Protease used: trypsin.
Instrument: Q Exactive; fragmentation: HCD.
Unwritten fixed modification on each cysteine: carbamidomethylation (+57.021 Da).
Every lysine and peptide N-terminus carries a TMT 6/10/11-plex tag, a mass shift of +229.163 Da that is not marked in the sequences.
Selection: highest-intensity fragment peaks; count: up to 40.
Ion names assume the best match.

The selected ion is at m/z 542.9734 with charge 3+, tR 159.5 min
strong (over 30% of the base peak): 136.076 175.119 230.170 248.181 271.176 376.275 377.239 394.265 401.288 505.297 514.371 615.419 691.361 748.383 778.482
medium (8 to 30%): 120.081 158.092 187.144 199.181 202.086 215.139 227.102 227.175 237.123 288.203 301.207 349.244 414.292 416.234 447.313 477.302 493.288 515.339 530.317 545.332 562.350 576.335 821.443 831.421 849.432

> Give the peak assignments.
120.081: F immonium
136.076: Y immonium
158.092: y1-NH3
175.119: y1
187.144: TL-CO internal
199.181: LI-CO internal
215.139: TL internal
227.175: LI internal
230.170: intact tag
271.176: y2-NH3
288.203: y2
349.244: a1
377.239: b1
401.288: y3
477.302: a2
505.297: b2
514.371: y4
576.335: b3
615.419: y5
691.361: b4
748.383: b5
778.482: y6
831.421: b6-H2O
849.432: b6

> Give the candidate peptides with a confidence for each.
FQADGTYTLIIR [99%]

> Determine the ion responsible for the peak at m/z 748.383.
That peak, m/z 748.383, is b5: the first 5 residues (FQADG), charge 1+.